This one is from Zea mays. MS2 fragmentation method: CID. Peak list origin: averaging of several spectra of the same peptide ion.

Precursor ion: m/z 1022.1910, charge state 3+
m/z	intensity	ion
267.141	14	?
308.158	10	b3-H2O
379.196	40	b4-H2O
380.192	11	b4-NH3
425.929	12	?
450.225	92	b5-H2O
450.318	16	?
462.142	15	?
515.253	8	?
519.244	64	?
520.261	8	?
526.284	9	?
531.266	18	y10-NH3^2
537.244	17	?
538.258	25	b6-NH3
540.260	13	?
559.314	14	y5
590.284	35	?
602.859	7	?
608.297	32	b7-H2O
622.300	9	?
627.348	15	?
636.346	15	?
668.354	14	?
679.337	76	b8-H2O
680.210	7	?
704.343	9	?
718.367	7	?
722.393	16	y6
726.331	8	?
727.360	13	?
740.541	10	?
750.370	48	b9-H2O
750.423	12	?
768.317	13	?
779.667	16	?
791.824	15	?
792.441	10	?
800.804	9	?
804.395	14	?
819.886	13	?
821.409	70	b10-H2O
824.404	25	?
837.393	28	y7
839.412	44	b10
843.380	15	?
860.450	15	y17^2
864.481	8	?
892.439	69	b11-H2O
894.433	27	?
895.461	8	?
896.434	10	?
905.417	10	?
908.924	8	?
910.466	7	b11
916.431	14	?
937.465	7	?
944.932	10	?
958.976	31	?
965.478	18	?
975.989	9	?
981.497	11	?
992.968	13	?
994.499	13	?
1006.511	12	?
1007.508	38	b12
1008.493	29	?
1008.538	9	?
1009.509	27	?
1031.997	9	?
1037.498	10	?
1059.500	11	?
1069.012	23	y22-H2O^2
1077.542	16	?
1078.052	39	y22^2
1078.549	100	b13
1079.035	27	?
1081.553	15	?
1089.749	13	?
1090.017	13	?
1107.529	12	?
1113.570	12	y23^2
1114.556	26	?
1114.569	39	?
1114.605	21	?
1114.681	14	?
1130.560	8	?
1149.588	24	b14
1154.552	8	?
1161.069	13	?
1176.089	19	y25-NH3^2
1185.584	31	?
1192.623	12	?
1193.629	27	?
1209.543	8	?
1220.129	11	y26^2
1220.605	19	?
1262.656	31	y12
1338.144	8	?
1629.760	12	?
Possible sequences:
  Q(+0.98)PVAASAAAAAPAAPVADEAAALAAVDYEALAR, good
Modified residues: deamidation on Q1
Formula: C134H214N36O46
Calculated mass: 3063.5513 Da